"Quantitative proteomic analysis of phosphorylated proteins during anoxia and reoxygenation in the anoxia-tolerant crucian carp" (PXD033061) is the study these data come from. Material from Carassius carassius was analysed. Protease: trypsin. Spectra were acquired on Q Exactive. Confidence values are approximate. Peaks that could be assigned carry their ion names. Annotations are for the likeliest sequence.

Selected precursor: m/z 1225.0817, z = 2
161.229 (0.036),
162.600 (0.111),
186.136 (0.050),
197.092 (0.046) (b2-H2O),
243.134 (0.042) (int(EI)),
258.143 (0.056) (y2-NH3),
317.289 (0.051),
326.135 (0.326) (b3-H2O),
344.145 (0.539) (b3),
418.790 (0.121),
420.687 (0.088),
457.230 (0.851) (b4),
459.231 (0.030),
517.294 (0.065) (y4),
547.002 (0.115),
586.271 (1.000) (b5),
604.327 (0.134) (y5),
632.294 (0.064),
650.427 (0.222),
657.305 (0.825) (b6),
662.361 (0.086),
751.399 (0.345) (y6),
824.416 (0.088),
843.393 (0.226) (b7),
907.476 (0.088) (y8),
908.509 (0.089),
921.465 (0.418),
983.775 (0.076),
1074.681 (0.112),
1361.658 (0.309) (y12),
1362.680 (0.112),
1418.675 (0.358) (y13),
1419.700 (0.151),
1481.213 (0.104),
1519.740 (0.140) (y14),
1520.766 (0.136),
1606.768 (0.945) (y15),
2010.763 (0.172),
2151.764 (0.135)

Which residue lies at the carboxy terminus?
That is lysine (K).

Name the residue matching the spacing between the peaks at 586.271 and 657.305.
The residue matching the gap of 71.034 is alanine (A), residue mass 71.037.

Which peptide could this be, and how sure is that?
(ac)-ATEIEAWSTGPQNDGVFSLEQK, very high, 99%

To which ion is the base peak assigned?
mz=586.271; ion=b5; description=the first 5 residues (ATEIE), charge 1+

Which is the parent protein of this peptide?
Programmed cell death protein 4 (LOC113108111, A0A6P6PZU6, Carassius auratus), residues 2 to 23 (not unique: other genes encoding it, 1).